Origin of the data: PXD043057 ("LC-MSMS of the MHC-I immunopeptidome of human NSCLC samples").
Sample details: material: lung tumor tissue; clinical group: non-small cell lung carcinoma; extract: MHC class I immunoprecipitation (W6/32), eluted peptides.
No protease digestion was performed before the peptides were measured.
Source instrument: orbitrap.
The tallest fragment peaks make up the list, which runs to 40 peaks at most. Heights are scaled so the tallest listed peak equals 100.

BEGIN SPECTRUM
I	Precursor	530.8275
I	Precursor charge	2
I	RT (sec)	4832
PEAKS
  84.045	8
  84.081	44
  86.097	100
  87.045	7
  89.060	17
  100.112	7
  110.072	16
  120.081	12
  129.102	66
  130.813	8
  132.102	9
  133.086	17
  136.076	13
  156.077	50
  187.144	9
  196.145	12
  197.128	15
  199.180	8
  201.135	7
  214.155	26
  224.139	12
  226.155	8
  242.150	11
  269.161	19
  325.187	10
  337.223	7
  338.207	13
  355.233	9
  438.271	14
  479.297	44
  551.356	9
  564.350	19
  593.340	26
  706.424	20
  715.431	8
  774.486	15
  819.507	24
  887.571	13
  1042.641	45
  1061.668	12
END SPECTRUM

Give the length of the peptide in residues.
The peptide is 9 residues long.

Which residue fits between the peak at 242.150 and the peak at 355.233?
Peak-to-peak difference 113.083; matches leucine or isoleucine (L/I), residue mass 113.084.

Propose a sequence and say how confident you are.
{"QLLLNPLLH": "99%"}

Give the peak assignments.
| m/z | ion |
|---|---|
| 156.077 | y1 |
| 269.161 | y2 |
| 479.297 | y4 |
| 593.340 | y5 |
| 706.424 | y6 |
| 819.507 | y7 |
| 242.150 | b2 |
| 355.233 | b3 |
| 224.139 | b2-H2O |
| 337.223 | b3-H2O |
| 338.207 | b3-NH3 |
| 564.350 | b5-H2O |
| 774.486 | b7-H2O |
| 887.571 | b8-H2O |
| 214.155 | a2 |
| 325.187 | int LNP |
| 438.271 | int LLNP |
| 84.045 | imm Q-NH3 |
| 86.097 | imm L/I |
| 110.072 | imm H |

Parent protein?
Ribonucleoprotein PTB-binding 1 (RAVER1, Q8IY67), residues 344 to 352.

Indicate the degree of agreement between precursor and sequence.
m/z calculated: 530.8293. Resulting error: -3.4 ppm.